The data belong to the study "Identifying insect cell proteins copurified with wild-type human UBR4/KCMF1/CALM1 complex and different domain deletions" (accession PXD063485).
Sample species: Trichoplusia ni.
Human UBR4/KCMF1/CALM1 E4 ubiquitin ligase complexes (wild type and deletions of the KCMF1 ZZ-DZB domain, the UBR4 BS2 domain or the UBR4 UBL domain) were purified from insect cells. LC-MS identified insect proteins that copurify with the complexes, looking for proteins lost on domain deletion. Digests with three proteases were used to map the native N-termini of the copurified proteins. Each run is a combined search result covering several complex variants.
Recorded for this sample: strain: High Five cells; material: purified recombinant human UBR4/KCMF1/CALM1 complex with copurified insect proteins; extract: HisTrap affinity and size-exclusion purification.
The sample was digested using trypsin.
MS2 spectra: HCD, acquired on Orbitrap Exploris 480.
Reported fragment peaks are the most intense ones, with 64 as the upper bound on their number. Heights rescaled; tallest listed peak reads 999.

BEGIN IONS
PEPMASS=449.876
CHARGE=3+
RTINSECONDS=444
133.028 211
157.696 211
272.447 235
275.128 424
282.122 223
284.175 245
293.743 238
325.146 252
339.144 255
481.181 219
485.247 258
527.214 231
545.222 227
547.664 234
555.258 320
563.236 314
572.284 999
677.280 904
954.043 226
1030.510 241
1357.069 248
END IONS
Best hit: HHSSNNVSSNHK 0.99
PTMs: none | Formula: C53H82N22O20 | Monoisotopic mass: 1346.6076 Da | Share of listed intensity explained: 62% | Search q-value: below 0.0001 | Protein: Transcription elongation factor B polypeptide 3-like isoform X1 (LOC113496831, A0A7E5VUI4) | Protein positions: 231-242 | Protein's organism: Trichoplusia ni | Residues the ladder does not order: S3-N5, S9-N10, H11-K12
Peak annotations:
- 572.284: y5
- 677.280: b6
- 275.128: b2
- 555.258: y5-17
- 563.236: b5
- 485.247: y4
- 339.144: b6(2+)
- 284.175: y2
- 545.222: b5-18
- 282.122: b5(2+)